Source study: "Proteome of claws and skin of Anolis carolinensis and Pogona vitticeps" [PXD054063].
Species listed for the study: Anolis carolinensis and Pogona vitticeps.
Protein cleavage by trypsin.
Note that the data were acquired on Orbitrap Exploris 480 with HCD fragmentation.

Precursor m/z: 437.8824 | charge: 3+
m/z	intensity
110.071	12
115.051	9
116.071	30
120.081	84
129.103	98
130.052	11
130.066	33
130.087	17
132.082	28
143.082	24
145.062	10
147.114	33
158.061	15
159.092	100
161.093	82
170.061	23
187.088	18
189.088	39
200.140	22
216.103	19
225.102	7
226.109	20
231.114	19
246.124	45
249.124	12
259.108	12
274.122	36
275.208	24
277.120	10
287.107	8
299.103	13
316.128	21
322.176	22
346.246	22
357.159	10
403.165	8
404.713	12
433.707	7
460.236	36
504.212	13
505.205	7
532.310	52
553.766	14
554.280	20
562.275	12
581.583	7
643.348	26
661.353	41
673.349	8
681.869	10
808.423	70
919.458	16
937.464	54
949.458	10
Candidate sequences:
#1 TSWEFEGEAKK - 99%
Molecular formula: C59H86N14O20
Calculated mass: 1310.6143 Da
Share of listed intensity explained: 74%
Backbone bonds with an ion: 8 of 10
Protein: Titin (TTN, A0ABM5EUM0)
Location: 17918-17928
Organism: Pogona vitticeps
Precursor neutral mass: 1310.625 Da
Explained peaks:
110.071	12	unassigned
115.051	9	unassigned
116.071	30	unassigned
120.081	84	immonium F
129.103	98	y1-H2O
130.052	11	unassigned
130.066	33	unassigned
130.087	17	y1-NH3
132.082	28	unassigned
143.082	24	unassigned
145.062	10	unassigned
147.114	33	y1
158.061	15	unassigned
159.092	100	immonium W
161.093	82	a2
170.061	23	unassigned
187.088	18	unassigned
189.088	39	b2
200.140	22	internal-AK
216.103	19	unassigned
225.102	7	unassigned
226.109	20	unassigned
231.114	19	unassigned
246.124	45	internal-SW-CO
249.124	12	internal-EF-CO
259.108	12	internal-EF-H2O
274.122	36	internal-SW
275.208	24	y2
277.120	10	internal-EF
287.107	8	unassigned
299.103	13	unassigned
316.128	21	internal-WE
322.176	22	y6-H2O 2+
346.246	22	y3
357.159	10	b3-H2O
403.165	8	internal-SWE
404.713	12	y7 2+
433.707	7	unassigned
460.236	36	y8-H2O 2+
504.212	13	b4
505.205	7	unassigned
532.310	52	y5
553.766	14	y9-NH3 2+
554.280	20	unassigned
562.275	12	y9 2+
581.583	7	unassigned
643.348	26	y6-H2O
661.353	41	y6
673.349	8	unassigned
681.869	10	unassigned
808.423	70	y7
919.458	16	y8-H2O
937.464	54	y8
949.458	10	unassigned